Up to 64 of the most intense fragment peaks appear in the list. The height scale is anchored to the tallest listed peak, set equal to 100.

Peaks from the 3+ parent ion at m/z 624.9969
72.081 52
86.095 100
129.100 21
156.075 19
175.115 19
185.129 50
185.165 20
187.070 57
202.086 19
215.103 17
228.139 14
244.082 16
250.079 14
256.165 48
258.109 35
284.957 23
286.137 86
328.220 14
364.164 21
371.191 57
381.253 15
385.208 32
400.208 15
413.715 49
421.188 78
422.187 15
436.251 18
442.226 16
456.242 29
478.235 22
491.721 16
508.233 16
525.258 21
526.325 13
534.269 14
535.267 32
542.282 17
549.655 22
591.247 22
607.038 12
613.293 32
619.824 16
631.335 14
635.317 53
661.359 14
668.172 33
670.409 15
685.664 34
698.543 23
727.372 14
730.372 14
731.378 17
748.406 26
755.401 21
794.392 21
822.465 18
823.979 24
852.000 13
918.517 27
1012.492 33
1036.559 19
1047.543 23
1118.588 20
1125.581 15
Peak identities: imm. V = 72.081, imm. L/I = 86.095, b(2) = 187.070, internal AAL = 256.165, internal DAA = 258.109, b(3) = 286.137, internal LLT = 328.220, y(3) = 364.164, internal DAAL = 371.191, b(4) = 385.208, y(4) = 421.188, y(5) = 534.269, y(6) = 635.317, y(7)-17 = 731.378, y(7) = 748.406, b(8) = 755.401, y(9) = 918.517, b(11) = 1012.492, y(10) = 1047.543, y(11) = 1118.588, b(12) = 1125.581
ID: DAVVDAALAEGLLTLGC(+57.02)GK [very high]
PTMs: carbamidomethylation on C17
Elemental formula: C80H137N21O28S
Calculated mass: 1871.9663 Da
Precursor mass error: +1.4 ppm
Backbone bonds with an ion: 12 of 18
Observed mass: 1871.969 Da
Order taken from the database: D1-A2, D5-L8, C17-K19

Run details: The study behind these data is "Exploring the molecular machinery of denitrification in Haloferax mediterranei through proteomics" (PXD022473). In terms of species, the sample is from Haloferax mediterranei ATCC 33500. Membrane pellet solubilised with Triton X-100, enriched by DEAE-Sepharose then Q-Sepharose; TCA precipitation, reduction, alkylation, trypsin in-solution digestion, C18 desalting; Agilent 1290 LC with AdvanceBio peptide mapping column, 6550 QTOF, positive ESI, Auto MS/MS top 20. The peptides result from digestion with trypsin. Fragmentation = CID.